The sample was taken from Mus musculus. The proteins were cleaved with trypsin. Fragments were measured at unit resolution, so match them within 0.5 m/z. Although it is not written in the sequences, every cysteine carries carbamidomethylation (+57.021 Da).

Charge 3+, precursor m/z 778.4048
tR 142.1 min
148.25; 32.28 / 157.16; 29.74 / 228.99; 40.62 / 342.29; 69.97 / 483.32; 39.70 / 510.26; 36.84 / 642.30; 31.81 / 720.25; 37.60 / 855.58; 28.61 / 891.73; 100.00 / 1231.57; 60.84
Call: FFSLGLPGFSM(+15.99)LVGDFITAAAR (toss-up, 60%)
What each peak is: 148.25 (b2(2+)), 157.16 (y1-18), 891.73 (y17(2+))